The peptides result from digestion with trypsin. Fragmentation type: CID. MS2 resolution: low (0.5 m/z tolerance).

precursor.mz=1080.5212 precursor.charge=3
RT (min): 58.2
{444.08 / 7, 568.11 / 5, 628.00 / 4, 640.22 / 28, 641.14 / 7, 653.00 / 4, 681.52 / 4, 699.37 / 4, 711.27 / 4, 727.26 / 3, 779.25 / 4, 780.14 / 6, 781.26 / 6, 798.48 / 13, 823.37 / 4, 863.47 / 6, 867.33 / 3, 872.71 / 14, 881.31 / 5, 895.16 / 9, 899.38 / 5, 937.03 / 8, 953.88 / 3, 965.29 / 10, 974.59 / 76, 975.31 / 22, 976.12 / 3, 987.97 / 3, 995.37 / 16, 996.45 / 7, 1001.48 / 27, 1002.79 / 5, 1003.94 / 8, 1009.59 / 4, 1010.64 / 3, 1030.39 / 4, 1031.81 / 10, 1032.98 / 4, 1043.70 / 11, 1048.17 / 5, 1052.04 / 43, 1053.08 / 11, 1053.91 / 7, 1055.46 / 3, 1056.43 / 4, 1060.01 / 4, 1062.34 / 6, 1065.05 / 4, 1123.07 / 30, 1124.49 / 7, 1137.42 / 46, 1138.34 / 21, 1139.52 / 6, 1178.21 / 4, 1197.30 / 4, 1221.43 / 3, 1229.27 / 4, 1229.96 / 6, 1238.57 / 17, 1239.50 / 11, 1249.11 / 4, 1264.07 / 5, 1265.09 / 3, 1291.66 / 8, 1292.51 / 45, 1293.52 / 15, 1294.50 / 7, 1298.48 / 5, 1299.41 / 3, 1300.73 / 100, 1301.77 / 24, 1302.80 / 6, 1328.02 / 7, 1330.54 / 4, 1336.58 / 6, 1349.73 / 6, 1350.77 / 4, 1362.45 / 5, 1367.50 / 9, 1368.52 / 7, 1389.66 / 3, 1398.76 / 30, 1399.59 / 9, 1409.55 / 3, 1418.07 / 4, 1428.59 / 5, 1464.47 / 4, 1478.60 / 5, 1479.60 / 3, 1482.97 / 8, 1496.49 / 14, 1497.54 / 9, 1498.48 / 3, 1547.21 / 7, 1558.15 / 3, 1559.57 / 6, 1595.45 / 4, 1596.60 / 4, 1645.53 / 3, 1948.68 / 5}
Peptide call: KESVPVPEEPEAPPASVEETPEETIYEEK
How sure: 99%
Not ruled out: none in contention
Modified residues: none | Theoretical neutral mass: 3238.5293 Da | Precursor error: +3.9 ppm | Explained intensity: 62% | Backbone bonds with an ion: 12 of 28 | Measured neutral mass: 3238.542 Da
Peaks accounted for:
b4	444.08
y4	568.11
b6	640.22
b6 iso1	641.14
b15++	779.25
y13++	798.48
b17++	872.71
b18++	937.03
y17-H2O++	965.29
y17++	974.59
b9	995.37
b9 iso1	996.45
b19++	1001.48
b20++	1052.04
y20++	1123.07
y9	1137.42
y9 iso1	1138.34
y10	1238.57
y10 iso1	1239.50
b12	1292.51
b12 iso1	1293.52
y23++	1300.73
b25++	1336.58
y11	1367.50
y11 iso1	1368.52
y25++	1398.76
b26++	1418.07
y12-H2O	1478.60
y12	1496.49
y12 iso1	1497.54